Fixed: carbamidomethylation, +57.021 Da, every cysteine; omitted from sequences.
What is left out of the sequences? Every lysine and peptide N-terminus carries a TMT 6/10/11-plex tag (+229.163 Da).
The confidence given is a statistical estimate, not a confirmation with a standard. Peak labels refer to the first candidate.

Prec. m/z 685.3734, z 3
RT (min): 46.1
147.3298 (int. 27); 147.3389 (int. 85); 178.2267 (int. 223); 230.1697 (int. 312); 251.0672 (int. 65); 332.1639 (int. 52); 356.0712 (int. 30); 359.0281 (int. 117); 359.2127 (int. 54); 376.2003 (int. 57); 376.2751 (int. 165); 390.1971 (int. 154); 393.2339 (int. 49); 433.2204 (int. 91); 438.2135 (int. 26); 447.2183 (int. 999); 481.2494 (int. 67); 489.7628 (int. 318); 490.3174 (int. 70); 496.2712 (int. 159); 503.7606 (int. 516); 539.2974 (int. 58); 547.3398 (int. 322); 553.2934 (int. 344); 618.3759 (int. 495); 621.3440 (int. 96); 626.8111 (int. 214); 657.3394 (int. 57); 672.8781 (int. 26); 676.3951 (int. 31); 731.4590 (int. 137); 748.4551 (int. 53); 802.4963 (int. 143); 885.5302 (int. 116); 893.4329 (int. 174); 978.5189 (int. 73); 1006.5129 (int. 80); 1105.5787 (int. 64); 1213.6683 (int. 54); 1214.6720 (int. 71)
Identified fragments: 376.2751 y1 +K, 490.3174 y2 +N, 547.3398 y3 +G, 618.3759 y4 +A, 731.4590 y5 +I, 802.4963 y6 +A, 359.2127 b1 +E, 496.2712 b2 +H, 553.2934 b3 +G, 390.1971 b5++ +PE, 893.4329 b6 +N, 447.2183 b6++, 1006.5129 b7 +I, 503.7606 b7++, 1105.5787 b8 +V, 626.8111 b9++ +M[Oxidation], 885.5302 y7-CH4SO, 438.2135 b6-H2O++, 978.5189 a7, 332.1639 M[Oxidation]AI internal, 230.1697 intact tag
Top hit: EHGPENIVM[Oxidation]AIAGNK [0.99]
Elemental formula: C83[13C]8H150N22[15N]2O27S
Theoretical neutral mass: 2053.1032 Da
Mass error: -2.4 ppm
Share of listed intensity explained: 75%
Bonds covered: 13 of 14
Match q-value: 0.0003
Source protein: Ras-related protein Rab-31 (Rab31, Q6GQP4)
Neutral mass: 2053.098 Da

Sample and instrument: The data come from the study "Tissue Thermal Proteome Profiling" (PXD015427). Biological source: Rattus norvegicus. Heated tissue or blood lysates processed with modified SP3, trypsin digestion, TMT10 labelling; shotgun LC-MS/MS on Q Exactive and Orbitrap Fusion Lumos. Proteins were subjected to digestion with trypsin. Fragmentation was done with HCD.